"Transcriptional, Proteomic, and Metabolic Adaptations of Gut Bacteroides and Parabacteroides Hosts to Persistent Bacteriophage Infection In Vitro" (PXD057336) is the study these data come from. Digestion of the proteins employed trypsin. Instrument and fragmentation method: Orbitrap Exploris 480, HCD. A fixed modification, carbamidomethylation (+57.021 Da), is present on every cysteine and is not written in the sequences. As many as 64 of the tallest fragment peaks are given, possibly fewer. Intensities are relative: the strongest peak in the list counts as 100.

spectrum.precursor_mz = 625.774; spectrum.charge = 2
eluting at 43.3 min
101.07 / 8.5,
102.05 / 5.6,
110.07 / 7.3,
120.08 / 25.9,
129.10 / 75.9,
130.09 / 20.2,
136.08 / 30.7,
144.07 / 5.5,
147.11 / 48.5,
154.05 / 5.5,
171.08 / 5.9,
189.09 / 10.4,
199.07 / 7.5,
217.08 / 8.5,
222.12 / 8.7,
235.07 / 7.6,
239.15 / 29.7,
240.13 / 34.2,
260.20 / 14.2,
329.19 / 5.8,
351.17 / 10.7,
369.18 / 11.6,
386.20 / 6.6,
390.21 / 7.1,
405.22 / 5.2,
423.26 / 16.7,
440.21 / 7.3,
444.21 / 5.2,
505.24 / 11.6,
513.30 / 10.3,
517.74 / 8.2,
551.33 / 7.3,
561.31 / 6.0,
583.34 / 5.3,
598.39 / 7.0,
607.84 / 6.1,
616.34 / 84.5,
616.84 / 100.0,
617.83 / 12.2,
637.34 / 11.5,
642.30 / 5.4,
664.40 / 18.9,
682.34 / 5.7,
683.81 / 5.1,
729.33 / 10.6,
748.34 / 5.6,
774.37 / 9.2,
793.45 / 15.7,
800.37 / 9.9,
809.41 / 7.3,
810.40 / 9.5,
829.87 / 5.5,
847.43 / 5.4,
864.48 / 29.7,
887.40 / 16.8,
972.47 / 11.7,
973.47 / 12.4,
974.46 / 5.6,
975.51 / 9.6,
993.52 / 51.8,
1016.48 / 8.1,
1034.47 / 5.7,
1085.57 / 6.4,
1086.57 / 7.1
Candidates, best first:
  ESFSASHN[Deamidated]GWK (secure, 99%)
Monoisotopic mass: 1249.5364 Da | Explained intensity: 29% | Backbone bonds with an ion: 8 of 10 | Observed mass: 1249.533 Da
Ion assignments:
129.10,y1-H2O
147.11,y1
120.08,immonium F
130.09,y1-NH3
887.40,y8
505.24,y4
729.33,y6
189.09,a2
800.37,y7
217.08,b2
517.74,y9++
199.07,b2-H2O
110.07,immonium H
390.21,y3
1034.47,y9
102.05,a1
642.30,y5
444.21,y8++